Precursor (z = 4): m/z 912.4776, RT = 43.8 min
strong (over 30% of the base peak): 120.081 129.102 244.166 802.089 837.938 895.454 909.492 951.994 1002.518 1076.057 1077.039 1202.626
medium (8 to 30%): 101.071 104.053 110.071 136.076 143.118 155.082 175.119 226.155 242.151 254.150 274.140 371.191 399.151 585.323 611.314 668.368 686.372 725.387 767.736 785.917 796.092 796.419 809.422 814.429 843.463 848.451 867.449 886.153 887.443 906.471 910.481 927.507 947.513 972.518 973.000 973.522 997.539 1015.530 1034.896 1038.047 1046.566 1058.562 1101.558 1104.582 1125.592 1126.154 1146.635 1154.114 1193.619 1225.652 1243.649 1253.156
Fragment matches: 175.12 [y1 +R], 809.42 [y15^2], 837.94 [y16^2 +G], 895.45 [y17^2 +D], 951.99 [y18^2 +L], 1002.52 [y19^2 +T], 1076.06 [y20^2 +F], 1125.59 [y21^2 +V], 1154.11 [y22^2 +G], 1202.63 [y23^2 +P], 802.09 [y23^3], 1253.16 [y24^2 +T], 242.15 [b3 +AGI], 371.19 [b4 +E], 585.32 [b6 +TL], 686.37 [b7 +T], 814.43 [b9 +GA], 927.51 [b10 +L], 1243.65 [b13 +SQT], 1193.62 [y23-H2O^2], 668.37 [b7-H2O], 725.39 [b8-H2O], 796.42 [b9-H2O], 909.49 [b10-H2O], 1225.65 [b13-H2O], 101.07 [a2], 155.08 [int. PG], 254.15 [int. PGV], 274.14 [int. SVS], 120.08 [imm(F)]
First choice: AGIETLTGALSQTPGVFTLDGGGTWQRGSVSNTVIR (confidence 90%)
PTMs: none
Molecular formula: C158H256N46O53
Intensity explained: 60%
Bonds covered: 17 of 35
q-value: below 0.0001
From protein: TonB-dependent receptor (Amuc_1684, B2UM58)
Precursor neutral mass: 3645.881 Da

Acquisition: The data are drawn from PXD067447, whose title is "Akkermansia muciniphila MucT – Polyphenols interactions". The sample originates from Akkermansia muciniphila ATCC BAA-835. Recorded for this sample: strain: MucT (ATCC BAA-835); material: cells; medium: basal medium; treatment: vehicle control; time: 21 h. Enzyme used for proteolysis: trypsin. Precursors were fragmented using HCD; instrument: Orbitrap Exploris 480.